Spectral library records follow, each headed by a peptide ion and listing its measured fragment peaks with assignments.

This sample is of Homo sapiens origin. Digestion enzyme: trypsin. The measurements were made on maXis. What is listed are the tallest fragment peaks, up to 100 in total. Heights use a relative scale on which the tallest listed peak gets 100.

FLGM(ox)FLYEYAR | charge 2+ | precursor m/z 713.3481
1390.653 : 15;
1279.624 : 8;
1278.558 : 17;
1246.537 : 6;
1223.579 : 6;
1200.655 : 3;
1180.532 : 2 [b9];
1165.537 : 100 [y9];
1115.544 : 2;
1109.507 : 8;
1108.524 : 2 [y8];
1102.246 : 4;
1101.541 : 73 [y9-CH4SO];
1100.060 : 5;
1083.546 : 5;
1079.501 : 3;
1041.582 : 3;
984.460 : 2;
961.476 : 82 [y7];
959.514 : 3;
947.579 : 3;
943.581 : 3;
911.515 : 5;
890.427 : 3;
873.572 : 4;
862.448 : 3;
841.388 : 4;
817.414 : 5;
814.420 : 44 [y6];
811.905 : 4;
775.359 : 3;
751.374 : 4;
744.386 : 2;
741.359 : 4;
724.372 : 3;
715.945 : 13;
708.120 : 4;
707.375 : 3;
706.942 : 7;
704.842 : 3 [parent-NH3^2+];
701.324 : 74 [y5];
697.951 : 3;
695.997 : 4;
695.329 : 4;
684.400 : 3;
683.308 : 3 [y5-H2O];
681.848 : 3;
681.356 : 16;
681.207 : 3;
680.346 : 3;
672.339 : 4;
669.860 : 2;
662.376 : 9;
629.279 : 4;
621.805 : 2;
612.290 : 15 [b5];
608.317 : 5;
607.317 : 3;
600.286 : 5;
599.307 : 3;
583.284 : 15;
582.854 : 4;
578.286 : 10;
574.768 : 4 [y9-NH3^2+];
559.346 : 2;
550.310 : 3;
539.341 : 4;
538.268 : 36 [y4];
533.278 : 6;
526.270 : 2;
524.752 : 3;
522.758 : 4;
514.302 : 5;
499.203 : 10;
493.210 : 3;
489.229 : 3;
473.210 : 3;
465.217 : 19 [b4];
447.208 : 2 [b4-H2O];
441.199 : 6;
437.225 : 3 [a4];
430.189 : 3;
420.197 : 2;
409.219 : 21 [y3];
408.197 : 6 [int. M(ox)FL];
398.566 : 2;
398.263 : 3;
393.232 : 3;
387.704 : 2;
373.228 : 6;
352.131 : 9 [int. GM(ox)F];
346.139 : 4;
335.151 : 5;
324.140 : 2;
319.197 : 4;
318.182 : 13 [b3];
283.144 : 4;
266.122 : 6;
261.162 : 6 [b2];
233.167 : 5 [a2]
Match probability: 99%

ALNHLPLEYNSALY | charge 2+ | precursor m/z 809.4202
1616.877 : 31;
1602.870 : 26;
1448.773 : 24;
1438.759 : 13;
1420.710 : 100;
1389.603 : 13;
1325.685 : 33;
1323.675 : 25 [b12];
1320.670 : 12;
1259.659 : 9;
1252.655 : 96 [b11];
1247.764 : 10;
1234.640 : 62 [b11-H2O];
1233.598 : 11;
1228.618 : 22;
1224.591 : 30;
1221.613 : 12;
1219.558 : 14;
1165.618 : 56 [b10];
1147.593 : 15 [b10-H2O];
1141.093 : 9;
1137.549 : 8;
1130.025 : 19;
1119.586 : 18;
1118.525 : 12;
1117.606 : 19;
1085.015 : 8;
1077.081 : 10;
1057.498 : 8;
1051.560 : 24 [b9];
1023.586 : 48;
1012.510 : 10;
1005.467 : 9;
991.460 : 11;
935.478 : 9;
914.522 : 10;
888.481 : 52 [b8];
876.432 : 14;
862.410 : 10;
858.386 : 11;
852.510 : 8;
812.417 : 9;
807.465 : 17;
803.460 : 9;
801.837 : 9;
799.982 : 10;
799.389 : 9;
791.379 : 9;
762.874 : 14;
759.451 : 13 [b7];
731.359 : 15;
729.350 : 11;
727.450 : 9;
724.389 : 21;
723.352 : 8;
710.962 : 8;
698.370 : 11;
657.248 : 8;
653.830 : 32 [b12-NH3^2+];
653.335 : 13 [b12-H2O^2+];
644.836 : 8;
642.395 : 8;
641.335 : 15;
625.392 : 12;
622.329 : 27;
621.828 : 15;
612.320 : 27;
609.311 : 17;
608.829 : 11;
596.824 : 12;
595.307 : 11;
590.354 : 17;
585.261 : 15;
574.809 : 10;
568.285 : 8;
562.804 : 9;
553.175 : 8;
552.550 : 8;
549.310 : 36 [b5];
542.328 : 12;
540.336 : 17;
537.224 : 9;
522.289 : 9;
516.245 : 10;
499.241 : 14;
473.254 : 8;
458.201 : 10;
453.227 : 12 [y4];
436.228 : 16 [b4];
432.223 : 10;
419.155 : 8;
399.184 : 8;
397.257 : 32;
395.227 : 10;
384.733 : 12;
382.160 : 12;
369.252 : 13;
338.180 : 8;
323.174 : 8;
242.150 : 10
Match probability: 99%